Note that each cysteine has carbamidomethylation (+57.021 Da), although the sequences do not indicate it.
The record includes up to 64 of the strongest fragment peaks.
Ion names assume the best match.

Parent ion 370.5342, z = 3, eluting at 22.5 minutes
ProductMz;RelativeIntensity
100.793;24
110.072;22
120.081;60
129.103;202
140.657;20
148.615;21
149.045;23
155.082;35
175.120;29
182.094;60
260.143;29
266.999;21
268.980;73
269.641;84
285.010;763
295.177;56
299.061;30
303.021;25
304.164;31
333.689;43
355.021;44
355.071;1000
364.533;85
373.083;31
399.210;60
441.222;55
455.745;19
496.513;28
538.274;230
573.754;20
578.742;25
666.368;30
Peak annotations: y1 +R at 175.120; y2 +E at 304.164; y3 +H at 441.222; y4 +P at 538.274; y4(2+) at 269.641; y5 +K at 666.368; y5(2+) at 333.689; y6(2+) +M at 399.210; y7(2+) +I at 455.745; b2-H2O at 182.094; b3-H2O at 295.177; precursor-H2O(3+) at 364.533; immonium H at 110.072
Sequence: QAIMKPHER
Assignment confidence: 0.99
PTMs: none | Theoretical neutral mass: 1108.5811 Da | Precursor mass error: -0.3 ppm | Bond coverage: 7 of 8 | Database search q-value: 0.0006 | Protein: Serine hydroxymethyltransferase, cytosolic (SHM2, O13426) | Residues: 121-129 | Precursor neutral mass: 1108.581 Da | Specificity: one end was not made by the enzyme | Order not shown by the fragments: Q1-A2

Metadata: The sample was digested using trypsin. These are HCD spectra.